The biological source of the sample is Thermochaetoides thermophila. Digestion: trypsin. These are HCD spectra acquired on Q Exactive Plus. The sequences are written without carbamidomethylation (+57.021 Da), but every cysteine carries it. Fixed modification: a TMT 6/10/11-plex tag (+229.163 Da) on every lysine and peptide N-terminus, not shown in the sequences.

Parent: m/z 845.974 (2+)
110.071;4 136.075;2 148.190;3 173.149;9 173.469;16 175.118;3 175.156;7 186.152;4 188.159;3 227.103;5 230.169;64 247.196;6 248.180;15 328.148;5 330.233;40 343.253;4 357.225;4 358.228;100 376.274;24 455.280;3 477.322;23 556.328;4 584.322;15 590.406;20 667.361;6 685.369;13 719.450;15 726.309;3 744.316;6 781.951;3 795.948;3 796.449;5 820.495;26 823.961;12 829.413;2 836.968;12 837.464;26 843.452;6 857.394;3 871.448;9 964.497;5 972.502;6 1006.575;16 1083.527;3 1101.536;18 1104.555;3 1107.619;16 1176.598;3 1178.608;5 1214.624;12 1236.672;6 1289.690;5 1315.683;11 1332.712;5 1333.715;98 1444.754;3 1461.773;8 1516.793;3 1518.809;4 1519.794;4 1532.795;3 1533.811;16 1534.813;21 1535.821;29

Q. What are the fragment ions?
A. 376.274 (y1+ +K), 477.322 (y2+ +T), 590.406 (y3+ +I), 719.450 (y4+ +E), 820.495 (y5+ +T), 1006.575 (y6+ +W), 1107.619 (y7+ +T), 1236.672 (y8+ +E), 1333.715 (y9+ +P), 667.361 (y9++), 358.228 (b1+ +Q), 455.280 (b2+ +P), 584.322 (b3+ +E), 685.369 (b4+ +T), 871.448 (b5+ +W), 972.502 (b6+ +T), 1101.536 (b7+ +E), 1214.624 (b8+ +I), 1083.527 (b7-H2O+), 330.233 (a1+), 556.328 (a3+), 843.452 (a5+), 836.968 (parent-H2O++), 837.464 (parent-NH3++), 227.103 (int. PE), 328.148 (int. PET), 744.316 (int. PETWTE), 230.169 (intact tag)

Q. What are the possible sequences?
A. QPETWTEITK
Assignment confidence: 99%

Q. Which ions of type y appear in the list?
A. y1, y2, y3, y4, y5, y6, y7, y8 and y9.

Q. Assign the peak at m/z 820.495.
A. What appears at m/z 820.495 is y5+, namely the last 5 residues (TEITK), charge 1+.